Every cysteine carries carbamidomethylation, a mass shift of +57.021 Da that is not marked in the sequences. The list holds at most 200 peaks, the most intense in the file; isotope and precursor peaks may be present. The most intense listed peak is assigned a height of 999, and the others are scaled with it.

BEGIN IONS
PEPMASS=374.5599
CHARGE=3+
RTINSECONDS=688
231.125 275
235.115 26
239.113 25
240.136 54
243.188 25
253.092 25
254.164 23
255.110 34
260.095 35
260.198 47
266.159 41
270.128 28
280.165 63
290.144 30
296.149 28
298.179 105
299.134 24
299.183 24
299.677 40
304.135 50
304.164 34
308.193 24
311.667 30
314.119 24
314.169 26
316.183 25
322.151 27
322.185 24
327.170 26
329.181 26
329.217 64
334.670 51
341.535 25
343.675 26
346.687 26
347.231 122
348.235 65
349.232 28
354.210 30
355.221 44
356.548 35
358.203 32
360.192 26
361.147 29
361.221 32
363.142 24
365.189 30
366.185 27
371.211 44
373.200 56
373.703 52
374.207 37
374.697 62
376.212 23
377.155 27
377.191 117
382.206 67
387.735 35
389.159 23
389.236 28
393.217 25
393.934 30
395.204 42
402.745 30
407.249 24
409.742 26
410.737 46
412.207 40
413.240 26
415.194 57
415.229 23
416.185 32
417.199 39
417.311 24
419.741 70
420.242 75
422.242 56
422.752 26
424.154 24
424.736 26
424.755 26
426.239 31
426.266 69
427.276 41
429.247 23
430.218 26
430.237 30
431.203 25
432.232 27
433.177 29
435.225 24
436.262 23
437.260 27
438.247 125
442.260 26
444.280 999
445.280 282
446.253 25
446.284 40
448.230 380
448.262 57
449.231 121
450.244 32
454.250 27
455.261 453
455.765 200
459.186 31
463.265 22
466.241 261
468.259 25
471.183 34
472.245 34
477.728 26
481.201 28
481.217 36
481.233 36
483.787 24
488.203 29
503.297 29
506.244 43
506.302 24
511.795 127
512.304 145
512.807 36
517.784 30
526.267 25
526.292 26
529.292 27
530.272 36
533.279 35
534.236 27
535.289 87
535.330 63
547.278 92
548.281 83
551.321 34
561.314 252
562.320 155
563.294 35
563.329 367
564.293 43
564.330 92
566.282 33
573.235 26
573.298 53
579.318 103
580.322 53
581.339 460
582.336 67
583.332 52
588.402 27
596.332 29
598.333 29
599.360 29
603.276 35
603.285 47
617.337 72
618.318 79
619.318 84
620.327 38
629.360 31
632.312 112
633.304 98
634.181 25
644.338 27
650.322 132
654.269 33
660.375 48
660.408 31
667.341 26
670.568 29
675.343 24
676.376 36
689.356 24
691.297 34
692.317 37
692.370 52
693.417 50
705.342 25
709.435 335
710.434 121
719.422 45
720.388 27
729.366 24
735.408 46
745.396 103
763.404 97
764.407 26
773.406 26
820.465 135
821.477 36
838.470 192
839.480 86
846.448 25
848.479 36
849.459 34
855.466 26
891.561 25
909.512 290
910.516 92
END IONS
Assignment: VLAEKHPSIK [99%]
Molecular formula: C51H88N14O14
Monoisotopic mass: 1120.6604 Da
Error: -2.3 ppm
Intensity explained: 42%
Backbone bonds with an ion: 8 of 9
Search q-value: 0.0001
Precursor neutral mass: 1120.658 Da
Order not shown by the fragments: I9-K10
Identified fragments: 260.198 -> y2 | 266.159 -> internal KH | 280.165 -> y7^3 | 314.169 -> internal LAE | 322.151 -> internal HPS | 329.181 -> internal AEK | 329.217 -> y3-18 | 341.535 -> y9^3 | 347.231 -> y3 | 348.235 -> y3+i | 355.221 -> y6^2 | 377.191 -> internal EKH-18 | 395.204 -> internal EKH | 410.737 -> y7-18^2 | 413.240 -> b4 | 419.741 -> y7^2 | 420.242 -> y7^2+i | 426.266 -> y4-18 | 444.280 -> y4 | 445.280 -> y4+i | 446.253 -> y8-18^2 | 446.284 -> y4+2i | 450.244 -> internal KHPS | 455.261 -> y8^2 | 455.765 -> y8^2+i | 466.241 -> internal AEKH | 563.329 -> y5-18 | 564.330 -> y5-18+i | 581.339 -> y5 | 660.375 -> b6-18 | 709.435 -> y6 | 710.434 -> y6+i | 820.465 -> y7-18 | 838.470 -> y7 | 839.480 -> y7+i | 909.512 -> y8 | 910.516 -> y8+i

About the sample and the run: The biological source of the sample is Flavobacterium sp. F52. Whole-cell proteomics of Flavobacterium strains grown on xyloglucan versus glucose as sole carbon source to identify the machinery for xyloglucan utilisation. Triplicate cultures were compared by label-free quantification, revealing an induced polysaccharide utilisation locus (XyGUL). The digesting enzyme was trypsin. Measurements were performed with Orbitrap Fusion as the instrument.